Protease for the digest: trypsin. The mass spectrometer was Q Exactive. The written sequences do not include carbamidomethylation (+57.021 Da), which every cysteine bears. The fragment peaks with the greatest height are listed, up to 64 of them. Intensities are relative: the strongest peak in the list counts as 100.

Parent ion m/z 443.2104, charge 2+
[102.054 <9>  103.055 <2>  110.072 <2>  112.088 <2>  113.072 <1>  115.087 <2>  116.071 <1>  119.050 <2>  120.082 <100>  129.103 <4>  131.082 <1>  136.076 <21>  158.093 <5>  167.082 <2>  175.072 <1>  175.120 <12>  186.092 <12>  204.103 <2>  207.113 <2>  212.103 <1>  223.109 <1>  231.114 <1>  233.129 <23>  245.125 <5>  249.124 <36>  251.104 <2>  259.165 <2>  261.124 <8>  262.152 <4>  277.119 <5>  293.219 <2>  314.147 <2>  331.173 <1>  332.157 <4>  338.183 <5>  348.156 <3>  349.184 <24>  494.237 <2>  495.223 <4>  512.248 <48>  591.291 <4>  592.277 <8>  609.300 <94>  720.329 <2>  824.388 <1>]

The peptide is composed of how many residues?
7 residues.

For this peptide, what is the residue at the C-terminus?
R = arginine.

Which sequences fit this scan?
#1 FEPYSSR [confident, 99%]

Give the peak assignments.
- imm R-NH3, 112.088
- imm F, 120.082
- imm Y, 136.076
- y1-NH3, 158.093
- int SS, 175.072
- y1, 175.120
- int YS-CO, 223.109
- int PY-CO, 233.129
- y2-NH3, 245.125
- a2, 249.124
- int YS, 251.104
- int PY, 261.124
- y2, 262.152
- b2, 277.119
- y3-H2O, 331.173
- y3-NH3, 332.157
- int PYS, 348.156
- y3, 349.184
- y4-H2O, 494.237
- y4-NH3, 495.223
- y4, 512.248
- y5-H2O, 591.291
- y5-NH3, 592.277
- y5, 609.300
- y6-H2O, 720.329

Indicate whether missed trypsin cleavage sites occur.
It has none.

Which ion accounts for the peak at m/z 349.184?
m/z: 349.184 | Ion: y3 | Description: the last 3 residues (SSR), charge 1+

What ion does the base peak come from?
What appears at m/z 120.082 is imm F, namely the immonium ion of phenylalanine.